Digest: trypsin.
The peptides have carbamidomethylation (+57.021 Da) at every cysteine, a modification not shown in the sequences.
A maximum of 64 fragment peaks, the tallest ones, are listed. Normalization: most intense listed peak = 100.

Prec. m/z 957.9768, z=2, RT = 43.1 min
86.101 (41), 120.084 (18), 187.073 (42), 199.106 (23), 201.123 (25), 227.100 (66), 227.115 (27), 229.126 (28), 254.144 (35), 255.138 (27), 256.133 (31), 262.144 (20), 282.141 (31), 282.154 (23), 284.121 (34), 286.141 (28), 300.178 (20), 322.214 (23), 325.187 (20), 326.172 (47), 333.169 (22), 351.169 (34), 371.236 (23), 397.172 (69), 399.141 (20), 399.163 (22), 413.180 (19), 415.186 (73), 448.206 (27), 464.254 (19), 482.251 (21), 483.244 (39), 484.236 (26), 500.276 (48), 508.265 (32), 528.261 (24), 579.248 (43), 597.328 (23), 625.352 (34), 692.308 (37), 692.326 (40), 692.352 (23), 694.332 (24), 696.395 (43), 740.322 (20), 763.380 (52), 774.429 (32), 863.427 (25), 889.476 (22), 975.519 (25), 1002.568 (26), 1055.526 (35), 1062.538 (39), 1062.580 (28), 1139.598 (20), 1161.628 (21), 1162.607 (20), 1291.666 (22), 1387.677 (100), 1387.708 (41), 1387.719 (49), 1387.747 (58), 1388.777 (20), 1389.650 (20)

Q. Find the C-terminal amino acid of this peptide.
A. K = lysine.

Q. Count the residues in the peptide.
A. A total of 18 residues.

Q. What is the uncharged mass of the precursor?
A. It comes to 1913.939 Da, via (m/z − 1.00728) × 2.

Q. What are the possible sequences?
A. EGLDLPEVSLVAIMDADK (99%)

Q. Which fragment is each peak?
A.
187.073 → b2
262.144 → y2
282.141 → b3-H2O
286.141 → internal GLD
326.172 → internal DLP
397.172 → b4-H2O
415.186 → b4
448.206 → y4
500.276 → a5
528.261 → b5
579.248 → y5
692.326 → y6
763.380 → y7
975.519 → y9
1062.538 → y10
1161.628 → y11
1387.719 → y13

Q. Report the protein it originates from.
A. UvrABC system protein B (uvrB, P94846, Helicobacter pylori), residues 510 to 527.

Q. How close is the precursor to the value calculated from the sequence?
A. We calculate m/z 957.9901, so the error is -13.9 ppm.